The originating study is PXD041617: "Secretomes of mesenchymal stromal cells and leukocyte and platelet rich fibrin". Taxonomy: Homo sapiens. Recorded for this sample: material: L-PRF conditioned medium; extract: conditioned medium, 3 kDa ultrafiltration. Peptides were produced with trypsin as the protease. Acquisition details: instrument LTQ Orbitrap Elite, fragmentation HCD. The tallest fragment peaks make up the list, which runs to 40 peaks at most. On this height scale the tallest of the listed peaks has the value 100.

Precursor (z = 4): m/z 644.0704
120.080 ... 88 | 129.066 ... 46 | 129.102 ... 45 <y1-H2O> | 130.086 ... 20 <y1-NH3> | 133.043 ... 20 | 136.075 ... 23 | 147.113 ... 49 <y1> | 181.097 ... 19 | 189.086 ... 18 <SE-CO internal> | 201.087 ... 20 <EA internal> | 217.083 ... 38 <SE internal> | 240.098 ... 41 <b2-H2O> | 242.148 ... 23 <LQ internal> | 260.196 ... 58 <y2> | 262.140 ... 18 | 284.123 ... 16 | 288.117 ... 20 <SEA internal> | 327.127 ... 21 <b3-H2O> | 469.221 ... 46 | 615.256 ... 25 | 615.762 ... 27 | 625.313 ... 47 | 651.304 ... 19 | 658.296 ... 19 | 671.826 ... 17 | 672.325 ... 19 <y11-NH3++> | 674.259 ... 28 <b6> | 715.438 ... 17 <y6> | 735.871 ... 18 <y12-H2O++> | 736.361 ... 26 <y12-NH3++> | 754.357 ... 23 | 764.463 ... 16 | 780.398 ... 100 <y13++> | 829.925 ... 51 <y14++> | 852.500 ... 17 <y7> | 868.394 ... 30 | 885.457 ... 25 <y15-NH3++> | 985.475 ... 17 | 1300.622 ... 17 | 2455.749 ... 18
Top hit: EQSEAELQVAQQENHHLNLDLK, fairly high
Monoisotopic mass: 2572.2518 Da
Precursor mass error: +0.3 ppm
Share of listed intensity explained: 54%
Cleavages seen: 7 of 21
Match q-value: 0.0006
Neutral mass: 2572.252 Da
Residues whose order the peaks leave open: E1-E6, L7-Q8, A10-H15, L17-D20